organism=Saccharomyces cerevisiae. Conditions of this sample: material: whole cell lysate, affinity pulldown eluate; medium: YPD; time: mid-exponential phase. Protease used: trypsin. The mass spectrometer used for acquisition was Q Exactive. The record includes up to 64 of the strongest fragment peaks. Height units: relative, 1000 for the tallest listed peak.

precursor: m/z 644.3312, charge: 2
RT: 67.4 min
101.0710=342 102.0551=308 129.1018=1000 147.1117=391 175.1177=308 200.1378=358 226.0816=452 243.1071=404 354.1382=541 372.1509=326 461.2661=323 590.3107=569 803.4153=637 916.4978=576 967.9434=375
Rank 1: ENQINVESLNK
Confidence in the match: 99%
Modified residues: none
Chemical formula: C53H90N16O21
Calculated mass: 1286.6466 Da
Precursor error: +0.9 ppm
Bond coverage: 5 of 10
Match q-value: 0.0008
Species: Saccharomyces cerevisiae
Annotated peaks:
mz,ion
101.0710,immonium Q
102.0551,a1
129.1018,y1-H2O
147.1117,y1
226.0816,b2-H2O
243.1071,NQ internal
354.1382,b3-H2O
372.1509,b3
461.2661,y4
590.3107,y5
803.4153,y7
916.4978,y8